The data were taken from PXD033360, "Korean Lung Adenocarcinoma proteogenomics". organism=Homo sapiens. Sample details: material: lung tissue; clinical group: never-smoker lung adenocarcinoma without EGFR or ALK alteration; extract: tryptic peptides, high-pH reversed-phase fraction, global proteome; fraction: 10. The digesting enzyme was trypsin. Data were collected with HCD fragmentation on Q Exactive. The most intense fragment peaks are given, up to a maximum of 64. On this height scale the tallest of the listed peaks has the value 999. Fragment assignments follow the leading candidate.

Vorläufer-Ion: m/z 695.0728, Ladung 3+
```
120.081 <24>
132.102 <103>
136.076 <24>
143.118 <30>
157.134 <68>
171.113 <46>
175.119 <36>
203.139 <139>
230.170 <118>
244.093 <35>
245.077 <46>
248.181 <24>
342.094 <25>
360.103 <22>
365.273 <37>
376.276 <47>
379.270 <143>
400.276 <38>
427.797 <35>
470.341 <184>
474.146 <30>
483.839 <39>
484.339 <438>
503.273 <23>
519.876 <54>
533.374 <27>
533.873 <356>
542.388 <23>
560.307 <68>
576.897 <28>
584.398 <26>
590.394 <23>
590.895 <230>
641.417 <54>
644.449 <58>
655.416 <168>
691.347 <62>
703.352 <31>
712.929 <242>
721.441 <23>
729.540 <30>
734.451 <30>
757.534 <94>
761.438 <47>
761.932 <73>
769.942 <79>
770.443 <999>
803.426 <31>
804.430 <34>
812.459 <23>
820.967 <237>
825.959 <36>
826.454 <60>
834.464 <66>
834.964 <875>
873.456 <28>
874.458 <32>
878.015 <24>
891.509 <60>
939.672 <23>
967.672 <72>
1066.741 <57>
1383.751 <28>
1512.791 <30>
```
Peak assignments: y1 +I = 132.102 | y2 +A = 203.139 | b2 +(tmt)-GK(tmt) = 644.449 | b3 +L = 757.534 | b3^2 = 379.270 | b4^2 +P = 427.797 | b5 +I = 967.672 | b5^2 = 484.339 | b6 +V = 1066.741 | b6^2 = 533.873 | b7^2 +N = 590.895 | b8^2 +E = 655.416 | b9^2 +D = 712.929 | b10^2 +D = 770.443 | b11^2 +E = 834.964 | b12^2 +L = 891.509 | b10-H2O^2 = 761.438 | b10-NH3^2 = 761.932 | b11-H2O^2 = 825.959 | b11-NH3^2 = 826.454 | a3 = 729.540 | a5 = 939.672 | internal-VA-CO = 143.118 | internal-VA = 171.113 | internal-NE = 244.093 | internal-ED = 245.077 | internal-EDD-H2O = 342.094 | internal-EDD = 360.103 | internal-NEDD = 474.146 | whole tag = 230.170
Best match: (tmt)-GK(tmt)LPIVNEDDELVAI (near certain)
PTMs: a TMT 6/10/11-plex tag on the N-terminus and a TMT 6/10/11-plex tag on K2
Chemical formula: C88[13C]8H161N19[15N]2O29
Monoisotopic mass: 2082.1978 Da
Mass error: -0.6 ppm
Matched intensity: 75%
Cleavages seen: 13 of 14
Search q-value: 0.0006
Protein match: Inosine-5'-monophosphate dehydrogenase 2 (IMPDH2, P12268)
Location: 207-221
Protein's organism: Homo sapiens
Observed mass: 2082.197 Da
Peptide ends: one end was not made by the enzyme
Residues the ladder does not order: G1-K2